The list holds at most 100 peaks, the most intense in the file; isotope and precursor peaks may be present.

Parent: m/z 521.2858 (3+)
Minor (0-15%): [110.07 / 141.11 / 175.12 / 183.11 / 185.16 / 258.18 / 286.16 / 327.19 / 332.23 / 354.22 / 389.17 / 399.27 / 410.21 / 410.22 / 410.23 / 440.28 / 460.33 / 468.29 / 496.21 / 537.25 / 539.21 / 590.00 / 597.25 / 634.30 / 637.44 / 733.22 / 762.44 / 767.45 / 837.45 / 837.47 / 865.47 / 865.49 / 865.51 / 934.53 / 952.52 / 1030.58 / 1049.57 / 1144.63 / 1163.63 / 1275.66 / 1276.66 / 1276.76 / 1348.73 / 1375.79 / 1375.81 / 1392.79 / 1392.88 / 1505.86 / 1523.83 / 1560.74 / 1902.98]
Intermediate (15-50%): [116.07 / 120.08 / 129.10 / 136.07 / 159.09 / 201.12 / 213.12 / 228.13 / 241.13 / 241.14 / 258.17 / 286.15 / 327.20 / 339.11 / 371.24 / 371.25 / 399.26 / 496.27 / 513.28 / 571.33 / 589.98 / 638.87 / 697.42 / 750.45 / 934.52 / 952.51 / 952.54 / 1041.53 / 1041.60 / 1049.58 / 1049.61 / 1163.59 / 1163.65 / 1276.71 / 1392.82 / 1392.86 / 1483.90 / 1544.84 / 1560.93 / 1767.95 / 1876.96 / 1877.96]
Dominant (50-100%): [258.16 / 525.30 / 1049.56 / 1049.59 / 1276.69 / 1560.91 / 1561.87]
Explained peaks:
imm(H)	110.07
y(1)	116.07
imm(W)	159.09
a(2)	258.16
b(2)	286.15
internal VIN	327.20
a(3)	371.24
internal SKGH	410.22
b(4)	513.28
y(11)²⁺	525.30
y(13)²⁺	638.87
y(9)	865.49
y(10)-H2O	934.52
y(10)	952.52
y(11)	1049.58
y(12)	1163.63
y(13)	1276.69
y(14)	1375.79
Best hit: WVINPSGGLISKGHP
Probability: 90%
Precursor error: -3.6 ppm
Explained intensity: 25%
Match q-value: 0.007
From protein: Sterol carrier protein 2 (SCP2, P22307)
Taxon: Homo sapiens
Observed mass: 1560.836 Da

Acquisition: Source organism: Homo sapiens. The sample: run type: fraction series; strain: IHW09090; material: HLA-homozygous B lymphoblastoid cells; medium: RPMI with 15% fetal bovine serum and sodium pyruvate; extract: HLA-DQ-bound peptides (SPVL3 antibody affinity eluate); fraction: RP-HPLC fraction 22. No protease was added before measurement. Recorded on TripleTOF 5600.